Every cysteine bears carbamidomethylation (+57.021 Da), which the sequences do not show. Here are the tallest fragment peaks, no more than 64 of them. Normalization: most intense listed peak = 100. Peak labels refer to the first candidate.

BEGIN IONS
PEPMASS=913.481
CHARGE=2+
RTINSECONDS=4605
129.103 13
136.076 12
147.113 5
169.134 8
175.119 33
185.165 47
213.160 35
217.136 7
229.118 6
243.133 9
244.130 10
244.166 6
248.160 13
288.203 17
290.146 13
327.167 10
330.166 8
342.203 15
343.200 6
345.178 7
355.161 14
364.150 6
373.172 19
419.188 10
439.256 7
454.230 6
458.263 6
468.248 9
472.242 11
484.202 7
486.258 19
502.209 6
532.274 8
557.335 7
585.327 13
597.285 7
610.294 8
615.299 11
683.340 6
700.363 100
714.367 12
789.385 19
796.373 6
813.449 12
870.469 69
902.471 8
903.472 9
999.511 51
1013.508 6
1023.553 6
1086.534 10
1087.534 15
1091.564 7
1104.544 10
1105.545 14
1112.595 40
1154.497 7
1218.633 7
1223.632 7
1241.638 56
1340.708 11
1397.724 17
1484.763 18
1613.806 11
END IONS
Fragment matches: {"175.119": "y1 +R", "290.146": "y2 +D", "419.188": "y3 +E", "532.274": "y4 +L", "700.363": "y6 +PA", "813.449": "y7 +L", "870.469": "y8 +G", "999.511": "y9 +E", "1112.595": "y10 +L", "1241.638": "y11 +E", "1340.708": "y12 +V", "1397.724": "y13 +G", "1484.763": "y14 +S", "1613.806": "y15 +E", "213.160": "b2 +VI", "342.203": "b3 +E", "486.258": "b5 +SG", "585.327": "b6 +V", "714.367": "b7 +E", "1013.508": "b10 +LEG", "683.340": "y6-17", "468.248": "b5-18", "185.165": "a2", "458.263": "a5", "229.118": "VE internal", "243.133": "IE internal", "244.130": "SGV internal", "330.166": "IES internal", "373.172": "ESGV internal"}
Putative peptide: VIESGVELEGLPALEDR, 99%
Modified residues: none | Calculated mass: 1824.9469 Da | Explained intensity: 67% | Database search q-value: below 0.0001 | Taxon: Ectocarpus siliculosus

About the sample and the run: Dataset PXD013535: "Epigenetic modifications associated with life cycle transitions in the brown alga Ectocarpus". The sample is from Ectocarpus siliculosus. Sample details: strain: Ec32; material: histones from isolated nuclei; extract: acid-extracted histones, SDS-PAGE gel band, protease digest. The proteins were cleaved with trypsin. Instrument: Q Exactive HF-X; fragmentation: HCD.